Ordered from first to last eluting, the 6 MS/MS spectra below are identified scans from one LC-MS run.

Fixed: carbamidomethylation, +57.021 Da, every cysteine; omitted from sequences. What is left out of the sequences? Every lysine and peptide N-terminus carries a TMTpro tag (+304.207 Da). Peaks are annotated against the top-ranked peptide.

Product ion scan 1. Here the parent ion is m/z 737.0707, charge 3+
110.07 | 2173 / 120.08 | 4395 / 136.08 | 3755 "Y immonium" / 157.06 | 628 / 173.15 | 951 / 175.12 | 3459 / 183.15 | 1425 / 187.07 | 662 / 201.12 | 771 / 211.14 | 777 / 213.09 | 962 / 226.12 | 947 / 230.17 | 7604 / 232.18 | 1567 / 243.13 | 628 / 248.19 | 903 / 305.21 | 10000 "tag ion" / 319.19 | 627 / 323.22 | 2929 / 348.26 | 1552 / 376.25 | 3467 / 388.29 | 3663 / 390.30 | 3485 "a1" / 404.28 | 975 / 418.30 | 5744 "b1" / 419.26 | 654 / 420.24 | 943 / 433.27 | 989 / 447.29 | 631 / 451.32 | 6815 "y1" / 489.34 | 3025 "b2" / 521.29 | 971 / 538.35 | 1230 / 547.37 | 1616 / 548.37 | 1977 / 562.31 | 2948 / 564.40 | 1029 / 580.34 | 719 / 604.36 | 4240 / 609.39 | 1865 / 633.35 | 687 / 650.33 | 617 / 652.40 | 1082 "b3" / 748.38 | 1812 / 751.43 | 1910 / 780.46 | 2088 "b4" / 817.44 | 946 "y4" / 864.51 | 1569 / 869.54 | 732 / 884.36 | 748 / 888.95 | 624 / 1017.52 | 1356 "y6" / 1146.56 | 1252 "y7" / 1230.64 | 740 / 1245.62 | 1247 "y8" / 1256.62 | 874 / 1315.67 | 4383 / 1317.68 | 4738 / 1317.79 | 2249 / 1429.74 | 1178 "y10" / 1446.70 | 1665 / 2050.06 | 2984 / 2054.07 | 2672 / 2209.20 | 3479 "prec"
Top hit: IAYQLAVEAESEQK, carrying a sodium ion in place of a proton (+21.982 Da) at an undetermined site
Reliability: probable, 90%
Next best: nothing close

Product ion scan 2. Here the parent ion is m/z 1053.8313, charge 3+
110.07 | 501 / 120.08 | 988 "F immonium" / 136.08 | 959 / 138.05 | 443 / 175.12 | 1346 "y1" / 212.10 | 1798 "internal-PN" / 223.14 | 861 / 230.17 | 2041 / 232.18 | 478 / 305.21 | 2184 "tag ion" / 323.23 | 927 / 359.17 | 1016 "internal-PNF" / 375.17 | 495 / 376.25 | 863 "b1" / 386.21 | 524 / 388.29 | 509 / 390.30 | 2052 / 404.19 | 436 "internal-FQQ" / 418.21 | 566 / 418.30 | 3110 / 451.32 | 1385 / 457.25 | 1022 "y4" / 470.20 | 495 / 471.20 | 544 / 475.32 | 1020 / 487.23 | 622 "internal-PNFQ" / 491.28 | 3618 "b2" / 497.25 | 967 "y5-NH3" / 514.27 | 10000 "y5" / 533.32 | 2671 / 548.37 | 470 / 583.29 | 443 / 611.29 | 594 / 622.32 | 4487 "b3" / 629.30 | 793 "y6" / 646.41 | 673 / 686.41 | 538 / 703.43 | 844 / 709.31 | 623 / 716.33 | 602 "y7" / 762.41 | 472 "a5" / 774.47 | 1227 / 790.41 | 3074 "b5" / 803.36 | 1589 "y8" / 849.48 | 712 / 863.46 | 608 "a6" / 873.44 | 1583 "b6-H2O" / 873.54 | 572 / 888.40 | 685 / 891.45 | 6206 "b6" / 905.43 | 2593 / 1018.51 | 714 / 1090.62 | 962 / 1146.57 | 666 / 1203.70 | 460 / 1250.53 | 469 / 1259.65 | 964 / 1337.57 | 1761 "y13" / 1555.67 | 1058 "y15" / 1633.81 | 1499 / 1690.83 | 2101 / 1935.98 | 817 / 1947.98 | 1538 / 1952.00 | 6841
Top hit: ADMPATPNFQQVFASSCTVSSN[Deamidated]GPGQR
Reliability: secure, 99%
Next best: nothing close
PTMs: deamidation on N22
Molecular formula: C127[13C]7H208N36[15N]2O46S2
Theoretical neutral mass: 3158.4722 Da
Mass error: -0.0 ppm
Residues the ladder does not order: P4-A5, P7-V12, F13-A14, S15-V19, P24-Q26

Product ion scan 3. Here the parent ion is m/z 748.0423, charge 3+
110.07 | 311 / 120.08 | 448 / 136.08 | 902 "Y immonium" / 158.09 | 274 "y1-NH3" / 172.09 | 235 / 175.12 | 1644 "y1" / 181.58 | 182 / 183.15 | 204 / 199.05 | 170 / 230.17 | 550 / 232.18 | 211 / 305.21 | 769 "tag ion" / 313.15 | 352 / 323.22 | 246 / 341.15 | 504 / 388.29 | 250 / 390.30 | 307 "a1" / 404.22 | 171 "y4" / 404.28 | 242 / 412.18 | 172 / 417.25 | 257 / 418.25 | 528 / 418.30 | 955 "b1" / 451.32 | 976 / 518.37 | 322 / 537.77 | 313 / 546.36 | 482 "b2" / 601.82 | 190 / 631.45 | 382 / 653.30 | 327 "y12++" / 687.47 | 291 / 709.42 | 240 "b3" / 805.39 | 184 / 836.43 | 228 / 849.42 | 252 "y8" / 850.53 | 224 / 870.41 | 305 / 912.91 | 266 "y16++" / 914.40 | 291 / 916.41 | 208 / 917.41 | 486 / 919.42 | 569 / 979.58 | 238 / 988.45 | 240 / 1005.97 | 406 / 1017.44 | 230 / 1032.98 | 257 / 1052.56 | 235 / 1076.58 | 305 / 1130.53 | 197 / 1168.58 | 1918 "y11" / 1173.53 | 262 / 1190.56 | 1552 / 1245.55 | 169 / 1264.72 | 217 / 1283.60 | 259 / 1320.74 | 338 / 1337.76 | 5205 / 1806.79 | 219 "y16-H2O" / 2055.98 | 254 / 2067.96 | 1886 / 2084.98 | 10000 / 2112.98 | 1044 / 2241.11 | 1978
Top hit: LQYVEDGVYSMQVASAR with a sodium ion in place of a proton (+21.982 Da); the site is not settled
Reliability: probable, 90%
Next best: nothing close

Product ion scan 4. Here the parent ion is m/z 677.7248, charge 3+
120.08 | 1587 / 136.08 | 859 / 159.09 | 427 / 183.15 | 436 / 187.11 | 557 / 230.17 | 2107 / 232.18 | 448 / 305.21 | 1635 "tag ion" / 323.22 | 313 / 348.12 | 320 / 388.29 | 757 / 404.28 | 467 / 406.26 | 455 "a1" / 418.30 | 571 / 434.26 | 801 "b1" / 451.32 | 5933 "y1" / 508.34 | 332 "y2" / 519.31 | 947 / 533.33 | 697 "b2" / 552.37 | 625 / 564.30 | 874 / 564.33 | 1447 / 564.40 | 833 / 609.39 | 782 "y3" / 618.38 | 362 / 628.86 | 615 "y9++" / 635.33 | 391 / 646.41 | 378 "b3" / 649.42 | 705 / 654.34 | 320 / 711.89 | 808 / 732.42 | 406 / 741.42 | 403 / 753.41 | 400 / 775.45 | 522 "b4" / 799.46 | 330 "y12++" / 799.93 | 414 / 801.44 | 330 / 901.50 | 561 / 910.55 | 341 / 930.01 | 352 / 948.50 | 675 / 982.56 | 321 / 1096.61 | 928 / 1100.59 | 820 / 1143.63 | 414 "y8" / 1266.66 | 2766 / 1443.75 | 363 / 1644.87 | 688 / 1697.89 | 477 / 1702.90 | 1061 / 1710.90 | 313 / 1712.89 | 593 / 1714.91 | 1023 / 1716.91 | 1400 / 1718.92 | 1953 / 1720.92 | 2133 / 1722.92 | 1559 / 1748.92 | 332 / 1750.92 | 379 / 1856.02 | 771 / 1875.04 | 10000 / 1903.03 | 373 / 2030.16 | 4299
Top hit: EVLELGQVLDTGK, carrying a sodium ion in place of a proton (+21.982 Da) at an undetermined site
Reliability: probable, 90%
Next best: nothing close

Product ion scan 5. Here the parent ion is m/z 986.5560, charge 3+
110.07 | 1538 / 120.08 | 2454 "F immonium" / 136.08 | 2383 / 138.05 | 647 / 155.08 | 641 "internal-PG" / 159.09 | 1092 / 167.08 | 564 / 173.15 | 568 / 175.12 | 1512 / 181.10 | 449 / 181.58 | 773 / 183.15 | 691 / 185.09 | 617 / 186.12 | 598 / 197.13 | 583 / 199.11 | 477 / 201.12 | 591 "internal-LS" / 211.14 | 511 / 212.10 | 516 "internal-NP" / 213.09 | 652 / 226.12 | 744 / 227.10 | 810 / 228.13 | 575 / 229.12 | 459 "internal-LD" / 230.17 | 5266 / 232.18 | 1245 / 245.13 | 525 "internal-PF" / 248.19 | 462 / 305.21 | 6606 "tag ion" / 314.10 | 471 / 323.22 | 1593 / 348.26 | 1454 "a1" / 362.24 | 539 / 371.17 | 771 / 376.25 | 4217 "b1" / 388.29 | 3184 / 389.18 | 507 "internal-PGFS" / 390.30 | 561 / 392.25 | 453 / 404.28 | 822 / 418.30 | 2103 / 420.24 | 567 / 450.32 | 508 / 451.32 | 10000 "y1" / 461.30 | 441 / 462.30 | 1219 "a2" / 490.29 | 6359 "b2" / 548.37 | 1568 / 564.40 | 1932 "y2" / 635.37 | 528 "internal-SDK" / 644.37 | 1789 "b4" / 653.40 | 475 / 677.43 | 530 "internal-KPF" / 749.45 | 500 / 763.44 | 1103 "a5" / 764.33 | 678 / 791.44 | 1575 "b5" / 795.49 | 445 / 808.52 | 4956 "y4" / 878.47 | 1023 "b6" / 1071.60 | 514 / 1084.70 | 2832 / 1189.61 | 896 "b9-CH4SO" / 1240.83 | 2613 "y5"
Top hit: ANPGFSM[Oxidation]LDFLSDKPFIK isolated at M+2
Reliability: secure, 99%
Next best: nothing close
PTMs: oxidation on M7
Molecular formula: C119[13C]21H218N24[15N]6O36S
Theoretical neutral mass: 2954.6397 Da
Residues the ladder does not order: P3-G4, M7-D13, P15-F16

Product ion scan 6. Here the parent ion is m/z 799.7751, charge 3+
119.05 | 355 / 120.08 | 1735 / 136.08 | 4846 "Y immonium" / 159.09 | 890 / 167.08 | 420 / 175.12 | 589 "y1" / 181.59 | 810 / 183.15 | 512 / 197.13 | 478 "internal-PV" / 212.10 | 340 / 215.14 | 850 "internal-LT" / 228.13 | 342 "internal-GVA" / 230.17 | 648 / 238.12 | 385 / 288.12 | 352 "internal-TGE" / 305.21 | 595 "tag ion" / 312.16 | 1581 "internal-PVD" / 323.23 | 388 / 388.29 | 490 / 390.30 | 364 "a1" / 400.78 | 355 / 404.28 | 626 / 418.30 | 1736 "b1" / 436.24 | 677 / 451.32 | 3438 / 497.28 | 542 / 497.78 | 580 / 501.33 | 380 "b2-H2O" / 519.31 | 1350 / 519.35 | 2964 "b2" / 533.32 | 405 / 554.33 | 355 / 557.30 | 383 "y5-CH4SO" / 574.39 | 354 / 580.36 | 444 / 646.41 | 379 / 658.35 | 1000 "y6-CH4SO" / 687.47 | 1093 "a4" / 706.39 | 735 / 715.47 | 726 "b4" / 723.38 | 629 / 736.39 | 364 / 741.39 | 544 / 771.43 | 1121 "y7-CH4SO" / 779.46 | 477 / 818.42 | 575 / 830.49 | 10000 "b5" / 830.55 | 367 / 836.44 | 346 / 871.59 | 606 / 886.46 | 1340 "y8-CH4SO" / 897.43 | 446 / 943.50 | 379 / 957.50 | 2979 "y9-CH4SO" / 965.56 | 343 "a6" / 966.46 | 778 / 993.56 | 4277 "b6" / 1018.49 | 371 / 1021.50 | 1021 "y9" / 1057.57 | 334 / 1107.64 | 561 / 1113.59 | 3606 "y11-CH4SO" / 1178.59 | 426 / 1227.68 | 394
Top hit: LTPVDYLLGVADLTGELM[Oxidation]R isolated at M+1
Reliability: probable, 85%
Next best: nothing close
PTMs: oxidation on M18
Molecular formula: C101[13C]7H179N23[15N]2O33S
Theoretical neutral mass: 2395.2993 Da
Residues the ladder does not order: P3-V4, L7-V10, A11-M18

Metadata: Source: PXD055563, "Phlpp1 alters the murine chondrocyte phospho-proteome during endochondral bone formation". Source species: Mus musculus. Experimental condition: material: chondrocytes; extract: total protein (unenriched); fraction: 04. Peptides were produced with trypsin as the protease. Acquisition instrument: Orbitrap Fusion Lumos.